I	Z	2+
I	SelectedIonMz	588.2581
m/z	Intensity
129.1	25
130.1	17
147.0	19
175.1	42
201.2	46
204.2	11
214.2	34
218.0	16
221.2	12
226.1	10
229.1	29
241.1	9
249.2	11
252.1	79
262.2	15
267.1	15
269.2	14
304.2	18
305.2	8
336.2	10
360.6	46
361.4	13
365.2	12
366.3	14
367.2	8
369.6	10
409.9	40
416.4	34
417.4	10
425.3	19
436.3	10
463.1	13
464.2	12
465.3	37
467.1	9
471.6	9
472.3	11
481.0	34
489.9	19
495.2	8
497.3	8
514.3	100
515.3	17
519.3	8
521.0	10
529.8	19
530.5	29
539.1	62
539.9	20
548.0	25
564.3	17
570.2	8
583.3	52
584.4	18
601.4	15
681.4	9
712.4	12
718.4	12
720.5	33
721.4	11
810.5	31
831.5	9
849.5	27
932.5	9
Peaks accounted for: y1 +R 175.1 | y2 +E 304.2 | y4 +PL 514.3 | y5 +S[+79.9663] 681.4 | y6^2+ +H 409.9 | b2 +VE 229.1 | b4 +EH 495.2 | y4-NH3 497.3 | y5-H3PO4 583.3 | y6-H3PO4 720.5 | y6-H3PO4^2+ 360.6 | y7-H3PO4 849.5 | b5-H3PO4 564.3 | a2 201.2 | precursor-H3PO4^2+ 539.1 | y4 13C 515.3 | y5-H3PO4 13C 584.4 | y6-H3PO4 13C 721.4
Top hit: VEEHS[+79.9663]PLER
How sure: 0.99
Alternative assignments: none
Mods: phosphorylation on S5
Molecular formula: C46H75N14O20P
Monoisotopic mass: 1174.5020 Da
Intensity explained: 43%
Bonds covered: 6 of 8
Protein's organism: Mus musculus
Residues the ladder does not order: V1-E2, P6-L7

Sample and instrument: This one is from Mus musculus. Which instrument? Orbitrap Fusion Lumos. Fragment masses are of low resolution, good to about 0.5 m/z.